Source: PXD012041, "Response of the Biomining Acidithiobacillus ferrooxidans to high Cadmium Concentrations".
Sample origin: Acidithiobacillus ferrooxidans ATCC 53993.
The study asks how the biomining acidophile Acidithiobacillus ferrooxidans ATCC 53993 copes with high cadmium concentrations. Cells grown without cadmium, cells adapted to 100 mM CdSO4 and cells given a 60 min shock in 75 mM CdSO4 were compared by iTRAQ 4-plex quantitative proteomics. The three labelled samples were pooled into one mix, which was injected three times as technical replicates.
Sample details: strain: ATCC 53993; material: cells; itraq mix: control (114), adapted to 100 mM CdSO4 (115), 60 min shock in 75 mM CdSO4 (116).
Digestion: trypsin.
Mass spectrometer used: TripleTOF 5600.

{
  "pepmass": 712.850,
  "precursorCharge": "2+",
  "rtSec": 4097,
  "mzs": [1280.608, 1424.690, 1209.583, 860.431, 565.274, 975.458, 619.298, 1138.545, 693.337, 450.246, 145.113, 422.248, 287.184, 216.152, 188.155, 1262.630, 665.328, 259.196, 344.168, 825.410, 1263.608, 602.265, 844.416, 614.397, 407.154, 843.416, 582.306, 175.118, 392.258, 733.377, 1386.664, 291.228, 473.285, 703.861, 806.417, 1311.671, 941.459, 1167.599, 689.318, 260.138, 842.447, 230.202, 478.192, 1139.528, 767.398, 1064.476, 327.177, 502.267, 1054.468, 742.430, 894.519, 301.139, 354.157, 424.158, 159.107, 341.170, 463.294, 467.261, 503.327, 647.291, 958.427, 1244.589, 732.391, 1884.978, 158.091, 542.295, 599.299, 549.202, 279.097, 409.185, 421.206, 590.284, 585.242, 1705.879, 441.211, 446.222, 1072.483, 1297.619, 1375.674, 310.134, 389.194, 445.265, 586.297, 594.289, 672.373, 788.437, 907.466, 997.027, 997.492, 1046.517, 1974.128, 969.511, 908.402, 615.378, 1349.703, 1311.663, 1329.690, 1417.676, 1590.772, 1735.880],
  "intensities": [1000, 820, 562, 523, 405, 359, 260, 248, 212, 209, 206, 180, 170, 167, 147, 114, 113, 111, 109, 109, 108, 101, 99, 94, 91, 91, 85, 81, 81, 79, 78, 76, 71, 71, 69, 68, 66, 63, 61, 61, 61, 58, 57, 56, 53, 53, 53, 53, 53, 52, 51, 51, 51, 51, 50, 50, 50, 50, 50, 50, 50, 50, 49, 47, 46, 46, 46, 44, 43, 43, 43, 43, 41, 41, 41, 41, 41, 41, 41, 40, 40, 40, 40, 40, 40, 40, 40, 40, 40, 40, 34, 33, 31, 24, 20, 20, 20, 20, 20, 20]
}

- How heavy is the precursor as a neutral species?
  M = (m/z − 1.00728) × 2 = 1423.685 Da.

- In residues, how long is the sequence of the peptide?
  Peptide length = 11 residues.

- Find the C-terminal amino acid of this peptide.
  It is arginine (R).

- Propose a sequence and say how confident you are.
  [+144.1021]-AAYDQLGSNWR, 0.99

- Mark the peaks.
  175.12 y1; 619.30 y5; 732.39 y6; 860.43 y7; 975.46 y8; 1138.55 y9; 1209.58 y10; 287.18 b2; 450.25 b3; 565.27 b4; 693.34 b5; 806.42 b6; 158.09 y1-NH3; 344.17 y2-NH3; 602.27 y5-NH3; 843.42 y7-NH3; 958.43 y8-NH3; 1046.52 b9-H2O; 188.16 a1; 422.25 a3; 703.86 prec-H2O^2; 407.15 internal-YDQ; 478.19 internal-AYDQ

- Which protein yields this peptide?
  J domain-containing protein (DN052_11735, A0A2W1KFB7), residues 63 to 73.

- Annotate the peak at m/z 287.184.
  What appears at m/z 287.184 is b2, namely the first 2 residues (AA), charge 1+.

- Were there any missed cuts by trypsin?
  Missed sites: 0.

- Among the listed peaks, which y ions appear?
  y1, y5, y6, y7, y8, y9 and y10.